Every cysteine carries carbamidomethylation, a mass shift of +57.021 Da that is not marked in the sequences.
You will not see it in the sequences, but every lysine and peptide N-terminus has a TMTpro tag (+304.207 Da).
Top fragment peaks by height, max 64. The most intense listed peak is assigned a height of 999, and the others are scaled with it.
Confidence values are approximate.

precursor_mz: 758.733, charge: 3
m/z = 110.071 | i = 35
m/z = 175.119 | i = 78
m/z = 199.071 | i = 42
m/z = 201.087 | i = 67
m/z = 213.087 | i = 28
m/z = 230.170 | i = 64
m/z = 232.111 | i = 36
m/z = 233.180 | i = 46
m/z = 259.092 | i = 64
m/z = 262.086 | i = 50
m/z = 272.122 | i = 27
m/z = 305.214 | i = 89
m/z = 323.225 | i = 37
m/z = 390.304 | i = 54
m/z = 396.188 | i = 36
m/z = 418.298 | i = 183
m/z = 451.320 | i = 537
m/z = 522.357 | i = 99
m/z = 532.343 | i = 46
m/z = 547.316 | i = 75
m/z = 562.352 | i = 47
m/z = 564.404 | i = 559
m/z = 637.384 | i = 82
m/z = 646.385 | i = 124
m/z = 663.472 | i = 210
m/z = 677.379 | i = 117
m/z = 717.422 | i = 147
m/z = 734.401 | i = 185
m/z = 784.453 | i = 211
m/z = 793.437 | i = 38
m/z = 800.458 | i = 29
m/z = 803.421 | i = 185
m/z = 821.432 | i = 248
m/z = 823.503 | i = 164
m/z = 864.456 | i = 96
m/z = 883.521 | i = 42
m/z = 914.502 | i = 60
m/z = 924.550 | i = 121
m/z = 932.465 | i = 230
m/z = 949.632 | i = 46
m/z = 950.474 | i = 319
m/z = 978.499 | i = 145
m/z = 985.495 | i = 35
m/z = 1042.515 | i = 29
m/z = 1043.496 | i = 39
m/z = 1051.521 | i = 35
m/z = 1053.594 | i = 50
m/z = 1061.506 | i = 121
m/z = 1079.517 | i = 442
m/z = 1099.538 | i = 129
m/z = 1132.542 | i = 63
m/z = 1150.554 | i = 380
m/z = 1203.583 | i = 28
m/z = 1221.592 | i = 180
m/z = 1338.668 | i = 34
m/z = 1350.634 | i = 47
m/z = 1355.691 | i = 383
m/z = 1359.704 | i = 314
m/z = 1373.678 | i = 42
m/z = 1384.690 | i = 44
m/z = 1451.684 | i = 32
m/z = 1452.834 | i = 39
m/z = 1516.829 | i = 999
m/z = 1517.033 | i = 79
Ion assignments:
201.087 → internal EA
259.092 → internal EE
262.086 → internal TC
272.122 → internal EAA
305.214 → whole tag
390.304 → a1
418.298 → b1
451.320 → y1
562.352 → b3
564.404 → y2
663.472 → y3
677.379 → b4
734.401 → b5
793.437 → a6
803.421 → b6-H2O
821.432 → b6
823.503 → y4
924.550 → y5
932.465 → b7-H2O
950.474 → b7
1051.521 → a8
1053.594 → y6
1061.506 → b8-H2O
1079.517 → b8
1132.542 → b9-H2O
1150.554 → b9
1203.583 → b10-H2O
1221.592 → b10
1350.634 → b11
1451.684 → b12
Peptide matches:
  IGSDGSEEAAETCVLK: 99%
Chemical formula: C83[13C]14H162N20[15N]4O35S
Matched intensity: 56%
Bonds covered: 14 of 15
From protein: Peroxisomal ATPase PEX1 (Pex1, D3ZZB2)
Position in protein: 369-384
Organism: Rattus norvegicus
Observed mass: 2273.177 Da

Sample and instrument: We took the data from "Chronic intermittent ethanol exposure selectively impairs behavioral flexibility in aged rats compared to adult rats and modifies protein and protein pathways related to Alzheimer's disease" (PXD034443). Sample species: Rattus norvegicus. Sample conditions: material: hippocampus; time: aged (70 weeks old at start); tmt mix: ethanol gavage and water gavage rats; fraction: 17. Proteins were subjected to digestion with trypsin. The experiment used Q Exactive HF as its mass spectrometer.